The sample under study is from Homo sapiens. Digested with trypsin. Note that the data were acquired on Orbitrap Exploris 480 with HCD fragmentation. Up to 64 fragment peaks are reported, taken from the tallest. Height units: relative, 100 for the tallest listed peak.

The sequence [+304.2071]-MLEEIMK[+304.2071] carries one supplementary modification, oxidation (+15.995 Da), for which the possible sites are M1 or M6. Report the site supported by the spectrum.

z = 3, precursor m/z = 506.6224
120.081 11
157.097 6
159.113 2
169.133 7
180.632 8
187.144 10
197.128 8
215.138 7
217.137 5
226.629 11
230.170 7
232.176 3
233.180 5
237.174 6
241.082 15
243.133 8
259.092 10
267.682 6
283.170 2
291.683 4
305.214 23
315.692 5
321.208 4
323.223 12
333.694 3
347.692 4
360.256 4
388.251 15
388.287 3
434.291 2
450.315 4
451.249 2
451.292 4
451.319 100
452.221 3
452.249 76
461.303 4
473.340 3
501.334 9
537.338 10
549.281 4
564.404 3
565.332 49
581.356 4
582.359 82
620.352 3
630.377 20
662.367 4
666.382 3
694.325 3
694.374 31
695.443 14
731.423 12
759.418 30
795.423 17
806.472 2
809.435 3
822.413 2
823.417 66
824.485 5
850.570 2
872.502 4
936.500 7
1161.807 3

It sits on M1: [+304.2071]-M[+15.9949]LEEIMK[+304.2071]. Supporting ion data: b1 at 452.249, y2 at 582.359 and b4 at 823.417. Fit: M1, not M6.

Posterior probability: 99%
Peaks accounted for: 451.32 y1, 582.36 y2, 291.68 y2 2+, 695.44 y3, 824.49 y4, 452.25 b1, 565.33 b2, 694.37 b3, 823.42 b4, 936.50 b5, 434.29 y1-NH3, 283.17 y2-NH3 2+, 806.47 y4-H2O, 501.33 b2-CH4SO, 630.38 b3-CH4SO, 759.42 b4-CH4SO, 872.50 b5-CH4SO, 537.34 a2, 666.38 a3, 795.42 a4, 215.14 int LE-CO, 241.08 int EE-H2O, 243.13 int LE, 259.09 int EE, 305.21 whole tag